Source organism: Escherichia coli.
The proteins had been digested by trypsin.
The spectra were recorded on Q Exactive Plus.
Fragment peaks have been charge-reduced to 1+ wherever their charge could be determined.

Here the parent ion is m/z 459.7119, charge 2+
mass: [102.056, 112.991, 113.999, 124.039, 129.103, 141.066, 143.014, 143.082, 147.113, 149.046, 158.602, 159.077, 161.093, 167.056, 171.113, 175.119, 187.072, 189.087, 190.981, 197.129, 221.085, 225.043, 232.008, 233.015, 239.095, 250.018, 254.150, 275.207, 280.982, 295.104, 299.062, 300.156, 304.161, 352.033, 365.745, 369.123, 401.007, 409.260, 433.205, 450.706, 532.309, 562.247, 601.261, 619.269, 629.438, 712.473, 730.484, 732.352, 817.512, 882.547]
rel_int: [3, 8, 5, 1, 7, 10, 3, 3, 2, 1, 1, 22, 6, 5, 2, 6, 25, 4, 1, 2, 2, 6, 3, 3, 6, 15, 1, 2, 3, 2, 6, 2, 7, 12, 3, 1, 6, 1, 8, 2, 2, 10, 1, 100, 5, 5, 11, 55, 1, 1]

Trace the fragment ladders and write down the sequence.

Precursor record: m/z 459.7119 | charge 2+ | neutral mass 917.409 Da.

Reading the y ions from the C-terminus, with water plus a proton (19.018) as the start:
y1 175.119: +156.101 = R
y2 304.161: +129.042 = E
y3 433.205: +129.044 = E
y4 562.247: +129.042 = E
y5 619.269: +57.022 = G
y6 732.352: +113.083 = L/I
Subtracting the last y ion from MH+: 186.06 = a gap (could be W, or A + D, or E + G, in either order)

b ladder, starting at 1.007 for a proton, read from the N-terminus:
b ion 187.072: +186.065 = a gap (could be W, or A + D, or E + G, in either order)
b ion 300.156: +113.084 = L/I

The steps fix (186.065 Da)LGEEER, where a mass stands for residues that they leave open. Mass does not tell L from I, so L stands for either.

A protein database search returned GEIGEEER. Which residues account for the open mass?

186.065 = GE (calculated 186.064)
Calculated mass 917.409 Da; observed 917.409 Da.

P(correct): 99%
Fragment matches: y5 (619.269), y6 (732.352), b2 (187.072), a2 (159.077), y4 (562.247), y3 (433.205), y2 (304.161), y1 (175.119), E immonium (102.056), int IG (171.113), precursor-H2O++ (450.706), b3 (300.156), y5-H2O (601.261)